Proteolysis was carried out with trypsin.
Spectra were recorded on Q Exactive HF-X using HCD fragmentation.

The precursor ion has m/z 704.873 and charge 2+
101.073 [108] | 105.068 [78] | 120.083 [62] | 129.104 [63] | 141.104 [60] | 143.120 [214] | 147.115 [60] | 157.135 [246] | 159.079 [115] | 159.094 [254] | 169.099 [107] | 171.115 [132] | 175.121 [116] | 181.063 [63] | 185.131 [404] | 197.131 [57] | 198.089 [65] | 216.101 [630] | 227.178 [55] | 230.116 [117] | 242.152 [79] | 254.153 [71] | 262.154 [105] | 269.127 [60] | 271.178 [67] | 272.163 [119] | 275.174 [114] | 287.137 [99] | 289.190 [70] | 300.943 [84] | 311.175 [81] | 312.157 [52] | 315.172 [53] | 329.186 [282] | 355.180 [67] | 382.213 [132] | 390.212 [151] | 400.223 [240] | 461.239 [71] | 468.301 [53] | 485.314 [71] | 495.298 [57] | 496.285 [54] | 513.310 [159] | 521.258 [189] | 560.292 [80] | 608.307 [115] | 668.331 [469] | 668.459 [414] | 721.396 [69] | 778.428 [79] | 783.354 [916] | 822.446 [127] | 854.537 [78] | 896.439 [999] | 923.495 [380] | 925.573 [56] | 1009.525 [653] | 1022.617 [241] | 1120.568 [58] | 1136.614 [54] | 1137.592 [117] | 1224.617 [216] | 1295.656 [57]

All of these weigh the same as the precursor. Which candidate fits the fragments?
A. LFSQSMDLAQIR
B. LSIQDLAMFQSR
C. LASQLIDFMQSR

Select C (LASQLIDFMQSR).

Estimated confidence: confident, 99%
Ions assigned: 896.44 (y7); 783.35 (y6); 1009.53 (y8); 216.10 (SQ internal); 668.33 (y5); 185.13 (b2); 329.19 (SQL internal); 157.14 (a2); 400.22 (b4); 1224.62 (y10); 521.26 (y4); 513.31 (b5); 390.21 (y3); 382.21 (b4-H2O); 272.16 (b3); 1137.59 (y9); 175.12 (y1); 159.08 (AS internal); 101.07 (imm Q); 262.15 (y2); 287.14 (ASQ internal); 311.18 (SQL-H2O internal); 560.29 (y9-H2O^2); 242.15 (QL internal); 485.31 (a5); 254.15 (b3-H2O); 198.09 (SQ-H2O internal); 120.08 (imm F); 269.13 (ASQ-H2O internal); 1120.57 (y9-NH3); 495.30 (b5-H2O); 1295.66 (y11); 227.18 (LI internal); 496.29 (b5-NH3)
Probable co-eluting peptide: GITNVTTIFADGAK, 2+, precursor 704.38. Ions: 147.12 (y1); 171.12 (b2); 275.17 (y3); 461.24 (y5); 608.31 (y6); 721.40 (y7); 822.45 (y8); 923.50 (y9); 1136.61 (y11)